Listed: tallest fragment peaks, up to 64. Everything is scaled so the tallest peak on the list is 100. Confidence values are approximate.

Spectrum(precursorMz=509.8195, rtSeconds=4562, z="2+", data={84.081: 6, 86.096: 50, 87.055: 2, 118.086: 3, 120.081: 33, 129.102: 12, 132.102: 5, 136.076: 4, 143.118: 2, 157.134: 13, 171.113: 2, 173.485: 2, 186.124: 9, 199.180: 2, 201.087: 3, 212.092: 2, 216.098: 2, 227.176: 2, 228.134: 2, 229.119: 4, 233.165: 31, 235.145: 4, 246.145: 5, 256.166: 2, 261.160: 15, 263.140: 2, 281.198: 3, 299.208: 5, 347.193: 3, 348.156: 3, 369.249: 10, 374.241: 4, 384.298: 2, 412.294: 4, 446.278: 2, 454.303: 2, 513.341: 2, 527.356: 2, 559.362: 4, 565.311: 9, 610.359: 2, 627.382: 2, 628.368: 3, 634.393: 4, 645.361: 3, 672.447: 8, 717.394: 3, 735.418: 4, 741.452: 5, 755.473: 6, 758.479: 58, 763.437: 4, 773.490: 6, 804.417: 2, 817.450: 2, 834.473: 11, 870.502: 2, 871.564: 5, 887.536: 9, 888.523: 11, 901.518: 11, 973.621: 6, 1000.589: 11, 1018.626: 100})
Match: FIGKIITNL
Estimated confidence: 0.99
Modified residues: none | Mass error: +2.1 ppm | Taxon: Homo sapiens | Measured neutral mass: 1017.624 Da | Residues the ladder does not order: G3-K4
Matched peaks:
ion	m/z
y1	132.102
y2	246.145
y3	347.193
y7	758.479
y8	871.564
b2	261.160
b4	446.278
b5	559.362
b6	672.447
b7	773.490
b8	887.536
y2-H2O	228.134
y2-NH3	229.119
y7-NH3	741.452
b8-NH3	870.502
a2	233.165
parent	1018.626
int IG-CO	143.118
int IG	171.113
int GK	186.124
int II-CO	199.180
int TN	216.098
int II	227.176
int IGK	299.208
int IGKI	412.294
imm(K-NH3)	84.081
imm(L/I)	86.096
imm(N)	87.055
imm(F)	120.081
Probable second peptide in the scan: LAAEFLKQV [z=2] - y1 118.086, b3 256.166, y3 374.241, y5 634.393, b6 645.361, y6 763.437, y7 834.473, b8 901.518

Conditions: Sample: Homo sapiens. Conditions of this sample: run type: fraction series; strain: SK-N-MC expressing HLA-A*02:01; material: cells; health: Ewing sarcoma; treatment: untreated; extract: HLA class I peptides (bb7.2 immunoprecipitation); fraction: 8. No protease digestion was performed before the peptides were measured. The mass spectrometer used for acquisition was Orbitrap Fusion.